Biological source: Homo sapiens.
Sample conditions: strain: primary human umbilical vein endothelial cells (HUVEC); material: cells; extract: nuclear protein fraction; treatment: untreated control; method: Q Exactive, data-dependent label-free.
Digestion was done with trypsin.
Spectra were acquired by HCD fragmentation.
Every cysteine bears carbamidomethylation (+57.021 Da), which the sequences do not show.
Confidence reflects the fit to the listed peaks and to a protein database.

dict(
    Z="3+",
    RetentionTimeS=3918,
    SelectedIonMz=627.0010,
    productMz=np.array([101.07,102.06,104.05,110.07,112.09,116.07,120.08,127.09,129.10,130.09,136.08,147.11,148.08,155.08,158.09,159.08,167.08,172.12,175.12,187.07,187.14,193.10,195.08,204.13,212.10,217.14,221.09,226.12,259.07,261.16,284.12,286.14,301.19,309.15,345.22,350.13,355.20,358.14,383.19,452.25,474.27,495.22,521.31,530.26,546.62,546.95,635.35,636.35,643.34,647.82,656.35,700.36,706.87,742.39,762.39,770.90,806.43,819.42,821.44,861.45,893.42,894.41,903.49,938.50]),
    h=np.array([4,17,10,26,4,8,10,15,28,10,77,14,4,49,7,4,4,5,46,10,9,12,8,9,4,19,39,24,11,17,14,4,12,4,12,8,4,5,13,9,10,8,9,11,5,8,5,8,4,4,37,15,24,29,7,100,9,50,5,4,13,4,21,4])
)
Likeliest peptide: AGLPGATGPMAVRPEEAVR
Conf.: very strong, 99%
Not ruled out: none close
Modified residues: none
Precursor error: +1.6 ppm
Share of listed intensity explained: 42%
Bonds covered: 9 of 18
Precursor neutral mass: 1877.981 Da
Assigned peaks: 770.90 = y_15^2 | 819.42 = y_16^2 | 175.12 = y_1 | 656.35 = y_12^2 | 742.39 = y_14^2 | 226.12 = int(PGA) | 706.87 = y_13^2 | 102.06 = immonium E | 700.36 = y_6 | 345.22 = y_3 | 104.05 = immonium M | 474.27 = y_4 | 546.95 = y_16^3+i | 158.09 = y_1-NH3 | 546.62 = y_16^3 | 101.07 = a_2 | 112.09 = immonium R-NH3 | 938.50 = y_8-NH3